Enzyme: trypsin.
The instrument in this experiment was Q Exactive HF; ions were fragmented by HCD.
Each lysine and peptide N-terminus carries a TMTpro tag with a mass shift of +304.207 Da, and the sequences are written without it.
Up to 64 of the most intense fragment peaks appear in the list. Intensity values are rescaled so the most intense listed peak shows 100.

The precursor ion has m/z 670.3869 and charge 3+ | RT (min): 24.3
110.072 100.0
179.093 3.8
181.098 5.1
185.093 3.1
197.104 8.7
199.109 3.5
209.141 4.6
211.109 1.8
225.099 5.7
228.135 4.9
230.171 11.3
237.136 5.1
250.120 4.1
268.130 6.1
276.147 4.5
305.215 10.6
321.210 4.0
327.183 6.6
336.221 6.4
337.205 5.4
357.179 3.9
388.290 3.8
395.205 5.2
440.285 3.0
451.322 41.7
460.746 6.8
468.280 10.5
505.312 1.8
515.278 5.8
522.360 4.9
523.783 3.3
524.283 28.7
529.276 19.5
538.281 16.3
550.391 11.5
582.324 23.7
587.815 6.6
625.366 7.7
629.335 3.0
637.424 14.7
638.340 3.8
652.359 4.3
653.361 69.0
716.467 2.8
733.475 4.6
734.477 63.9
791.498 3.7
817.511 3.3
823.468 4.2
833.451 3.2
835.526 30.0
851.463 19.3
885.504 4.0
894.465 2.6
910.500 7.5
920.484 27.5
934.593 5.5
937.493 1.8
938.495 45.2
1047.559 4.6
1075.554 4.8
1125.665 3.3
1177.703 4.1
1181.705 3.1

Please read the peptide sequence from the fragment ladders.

The precursor has m/z 670.3869 and charge 3+, which gives a neutral mass of 2008.139 Da.

y series, read from the C-terminus, beginning at water plus a proton (19.018):
y1 451.322: +432.304 = K(+304.21)
y2 550.391: +99.069 = V
y3 637.424: +87.033 = S
y4 734.477: +97.053 = P
y5 835.526: +101.049 = T
y6 934.593: +99.067 = V
Last y ion to whole peptide (MH+): 1074.55 = residues not identified by this step

Here is the b series, read from the N-terminus and starting from a proton (1.007):
b1 468.280: +467.273 = Y with the terminal +304.21
b2 582.324: +114.044 = N
b3 653.361: +71.037 = A
b5 851.463: +198.102 = a gap consistent with P + T
b6 938.495: +87.032 = S
b7 1075.554: +137.059 = H

That gives YNA[198.102 Da]SHVTPSVK; these steps do not settle the rest.

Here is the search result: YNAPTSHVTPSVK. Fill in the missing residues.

Gap 198.102 -> PT (198.100)
Total: 2008.124 Da calculated, 2008.139 Da from the precursor.

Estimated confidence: 99%
Fragment annotation: 451.322 y1; 550.391 y2; 637.424 y3; 734.477 y4; 835.526 y5; 934.593 y6; 468.280 b1; 582.324 b2; 653.361 b3; 851.463 b5; 938.495 b6; 1075.554 b7; 538.281 b7 2+; 587.815 b8 2+; 638.340 b9 2+; 716.467 y4-H2O; 817.511 y5-H2O; 833.451 b5-H2O; 920.484 b6-H2O; 529.276 b7-H2O 2+; 629.335 b9-H2O 2+; 440.285 a1; 625.366 a3; 823.468 a5; 910.500 a6; 1047.559 a7; 181.098 int PT-H2O; 185.093 int PS; 197.104 int SH-CO; 199.109 int PT; 209.141 int HV-CO; 225.099 int SH; 237.136 int HV; 357.179 int APTS; 110.072 imm H; 305.215 tag ion